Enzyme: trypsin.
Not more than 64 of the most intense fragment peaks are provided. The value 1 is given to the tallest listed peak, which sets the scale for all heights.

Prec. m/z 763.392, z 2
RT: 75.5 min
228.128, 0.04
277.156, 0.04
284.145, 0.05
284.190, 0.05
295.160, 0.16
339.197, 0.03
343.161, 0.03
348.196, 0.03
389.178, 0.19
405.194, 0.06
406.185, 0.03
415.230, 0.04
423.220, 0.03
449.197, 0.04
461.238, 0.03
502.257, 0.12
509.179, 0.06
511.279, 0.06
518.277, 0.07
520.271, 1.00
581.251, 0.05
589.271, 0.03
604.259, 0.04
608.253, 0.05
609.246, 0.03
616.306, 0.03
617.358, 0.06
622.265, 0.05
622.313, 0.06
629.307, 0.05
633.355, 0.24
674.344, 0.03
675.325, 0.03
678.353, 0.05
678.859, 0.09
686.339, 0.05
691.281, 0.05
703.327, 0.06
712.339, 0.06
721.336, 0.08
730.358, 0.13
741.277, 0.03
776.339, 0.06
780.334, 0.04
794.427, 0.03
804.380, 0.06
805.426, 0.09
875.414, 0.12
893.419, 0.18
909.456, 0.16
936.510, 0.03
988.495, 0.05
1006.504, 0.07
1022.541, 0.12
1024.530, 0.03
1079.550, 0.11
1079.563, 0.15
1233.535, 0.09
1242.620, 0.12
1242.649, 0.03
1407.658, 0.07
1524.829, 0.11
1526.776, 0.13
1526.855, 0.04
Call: IYTEDVTALPQYI, confident
Mods: none | Elemental formula: C71H108N14O23 | Matched intensity: 46% | Bond coverage: 7 of 12
Assigned peaks:
y2: 295.160
y3: 423.220
y4: 520.271
y5: 633.355
y7: 805.426
b2: 277.156
b5: 622.265
b6: 721.336
b8: 893.419
b9: 1006.504
b5-H2O: 604.259
b6-H2O: 703.327
b7-H2O: 804.380
b8-H2O: 875.414
b9-H2O: 988.495
internal-LPQ: 339.197
internal-PQY: 389.178